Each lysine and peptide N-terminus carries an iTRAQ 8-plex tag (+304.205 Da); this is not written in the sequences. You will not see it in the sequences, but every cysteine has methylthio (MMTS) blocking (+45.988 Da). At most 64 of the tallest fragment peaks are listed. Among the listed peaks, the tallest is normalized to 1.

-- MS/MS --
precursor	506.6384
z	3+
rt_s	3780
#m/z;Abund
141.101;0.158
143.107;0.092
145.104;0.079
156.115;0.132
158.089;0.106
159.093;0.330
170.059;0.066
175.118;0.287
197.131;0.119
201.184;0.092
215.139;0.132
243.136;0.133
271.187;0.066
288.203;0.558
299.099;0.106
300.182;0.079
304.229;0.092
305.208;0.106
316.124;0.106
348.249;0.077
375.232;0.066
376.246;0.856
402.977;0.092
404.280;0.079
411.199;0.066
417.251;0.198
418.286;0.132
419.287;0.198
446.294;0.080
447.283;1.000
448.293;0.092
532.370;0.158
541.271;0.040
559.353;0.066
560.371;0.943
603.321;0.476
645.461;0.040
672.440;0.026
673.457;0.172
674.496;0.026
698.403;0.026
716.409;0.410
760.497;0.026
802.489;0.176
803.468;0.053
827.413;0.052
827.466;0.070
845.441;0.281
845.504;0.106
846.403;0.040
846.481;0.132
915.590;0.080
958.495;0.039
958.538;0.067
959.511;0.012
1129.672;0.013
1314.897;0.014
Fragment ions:
175.118 → y1
288.203 → y2
417.251 → y3
603.321 → y4
716.409 → y5
845.441 → y6
958.538 → y7
376.246 → b1
447.283 → b2
560.371 → b3
673.457 → b4
802.489 → b5
915.590 → b6
158.089 → y1-NH3
698.403 → y5-H2O
348.249 → a1
419.287 → a2
532.370 → a3
645.461 → a4
215.139 → int(LE-CO)
243.136 → int(LE)
159.093 → imm W
Sequence: AALLELWELR [high, 99%]
PTMs: only the fixed ones | Elemental formula: C64[13C]7H116N17[15N]O18 | Calculated monoisotopic mass: 1516.8920 Da | Precursor error: +0.9 ppm | Bond coverage: 9 of 9 | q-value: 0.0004 | Source protein: Spectrin alpha chain, non-erythrocytic 1 (SPTAN1, Q13813) | Position in protein: 450-459 | Protein's organism: Homo sapiens | Precursor neutral mass: 1516.893 Da | Order not fixed by the main ion series: none

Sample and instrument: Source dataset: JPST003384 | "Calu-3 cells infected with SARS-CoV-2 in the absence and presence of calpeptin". The sample was prepared from Homo sapiens. Proteolytic enzyme: trypsin. Instrument of acquisition: TripleTOF 5600.